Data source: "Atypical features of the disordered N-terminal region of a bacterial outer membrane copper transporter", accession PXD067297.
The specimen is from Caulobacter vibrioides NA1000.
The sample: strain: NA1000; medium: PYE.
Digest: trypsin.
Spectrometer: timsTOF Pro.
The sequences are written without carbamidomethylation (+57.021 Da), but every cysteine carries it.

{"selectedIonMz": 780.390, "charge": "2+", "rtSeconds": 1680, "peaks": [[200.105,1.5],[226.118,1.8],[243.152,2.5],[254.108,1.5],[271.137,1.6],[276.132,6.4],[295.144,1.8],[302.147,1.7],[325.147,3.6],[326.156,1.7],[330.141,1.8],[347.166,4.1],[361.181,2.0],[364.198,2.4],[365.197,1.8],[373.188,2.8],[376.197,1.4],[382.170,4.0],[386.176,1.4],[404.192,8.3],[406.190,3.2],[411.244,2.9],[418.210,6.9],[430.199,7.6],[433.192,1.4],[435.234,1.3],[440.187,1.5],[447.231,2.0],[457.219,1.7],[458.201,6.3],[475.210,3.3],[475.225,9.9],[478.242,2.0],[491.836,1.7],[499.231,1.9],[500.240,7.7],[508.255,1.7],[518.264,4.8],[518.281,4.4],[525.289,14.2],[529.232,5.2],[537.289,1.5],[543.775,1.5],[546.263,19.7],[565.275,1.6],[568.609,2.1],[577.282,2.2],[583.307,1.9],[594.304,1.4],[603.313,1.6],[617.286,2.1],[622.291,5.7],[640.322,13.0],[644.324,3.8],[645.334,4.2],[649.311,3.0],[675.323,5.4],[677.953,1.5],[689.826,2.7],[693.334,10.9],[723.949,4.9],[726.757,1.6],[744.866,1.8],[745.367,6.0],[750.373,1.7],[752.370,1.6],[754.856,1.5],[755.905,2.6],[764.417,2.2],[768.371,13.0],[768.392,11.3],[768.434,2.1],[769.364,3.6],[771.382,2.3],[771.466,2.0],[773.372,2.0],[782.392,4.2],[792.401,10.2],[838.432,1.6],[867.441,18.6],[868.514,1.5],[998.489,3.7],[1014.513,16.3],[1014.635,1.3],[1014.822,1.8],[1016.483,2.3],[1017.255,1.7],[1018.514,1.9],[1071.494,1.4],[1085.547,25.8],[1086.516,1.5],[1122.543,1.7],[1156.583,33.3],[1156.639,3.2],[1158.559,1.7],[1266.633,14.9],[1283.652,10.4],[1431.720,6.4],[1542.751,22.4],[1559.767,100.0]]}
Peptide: AGFQAAFVQDNHVR, 0.99
Mods: none; Monoisotopic mass: 1558.7641 Da; Intensity explained: 63%; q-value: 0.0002; Protein match: dTDP-4-dehydrorhamnose 3,5-epimerase (CCNA_03748, A0A0H3CD10); Location: 38-51; Organism: Caulobacter vibrioides; Cleavage: one end was not made by the enzyme; Residues the ladder does not order: H12-R14
Marked peaks: p = 1559.767, y10 = 1156.583, y9 = 1085.547, b6 = 546.263, y7 = 867.441, y8 = 1014.513, y11-H2O = 1266.633, y4 = 525.289, y5 = 640.322, y6 = 768.371, b7 = 693.334, b8 = 792.401, b5 = 475.225, b4 = 404.192, int(FQAA) = 418.210, b3 = 276.132, y12 = 1431.720, b5-NH3 = 458.201, b7-H2O = 675.323, b6-NH3 = 529.232, y3 = 411.244, p-H2O(2+) = 771.382, a5 = 447.231, y13(2+) = 744.866, b5-H2O = 457.219, y6-H2O = 750.373, y4-NH3 = 508.255, int(QAA) = 271.137, b4-H2O = 386.176, a4 = 376.197